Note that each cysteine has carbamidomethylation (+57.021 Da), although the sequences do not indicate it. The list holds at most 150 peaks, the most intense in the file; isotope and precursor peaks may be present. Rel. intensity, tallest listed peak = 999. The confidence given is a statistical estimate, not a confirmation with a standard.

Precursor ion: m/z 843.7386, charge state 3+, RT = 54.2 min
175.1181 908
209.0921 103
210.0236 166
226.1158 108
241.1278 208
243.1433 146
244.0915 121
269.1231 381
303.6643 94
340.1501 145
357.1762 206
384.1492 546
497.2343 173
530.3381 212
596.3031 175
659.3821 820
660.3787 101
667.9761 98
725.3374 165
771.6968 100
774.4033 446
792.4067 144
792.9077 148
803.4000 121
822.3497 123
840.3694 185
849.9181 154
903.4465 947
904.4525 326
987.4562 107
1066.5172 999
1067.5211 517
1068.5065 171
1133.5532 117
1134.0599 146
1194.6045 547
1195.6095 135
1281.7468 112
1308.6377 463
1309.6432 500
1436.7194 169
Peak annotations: {"175.1181": "y1", "243.1433": "int(KN)", "244.0915": "int(QD)", "357.1762": "int(QDL)", "530.3381": "y4", "659.3821": "y5", "774.4033": "y6", "792.4067": "y12^2", "792.9077": "y12^2 13C", "849.9181": "y13^2", "903.4465": "y7", "904.4525": "y7 13C", "1066.5172": "y8", "1067.5211": "y8 13C", "1133.5532": "y18-NH3^2", "1134.0599": "y18-NH3^2 13C", "1194.6045": "y9", "1195.6095": "y9 13C", "1308.6377": "y10", "1309.6432": "y10 13C"}
Putative peptide: NMQDLVEDFKNKYEDEINKR selected as M+1
Confidence: strong
Also possible: none found
Elemental formula: C108H170N30O38S | Monoisotopic mass: 2527.2013 Da | Intensity explained: 69% | Backbone bonds with an ion: 10 of 19 | From protein: Keratin, type II cytoskeletal 5 (KRT5, P13647) | Species: Homo sapiens | Precursor neutral mass: 2528.194 Da (M+1 peak) | Residues the ladder does not order: N1-E7, F9-K10, I17-K19

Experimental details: The analysed material came from Homo sapiens. Conditions of this sample: strain: HEK293; material: NOX4 co-immunoprecipitate from cell lysate; treatment: bait: anti-NOX4 antibody; mixed: NOX4 overexpressing versus control HEK293 cells; fraction: gel slice 03. The digest was prepared with trypsin. Fragmented using HCD.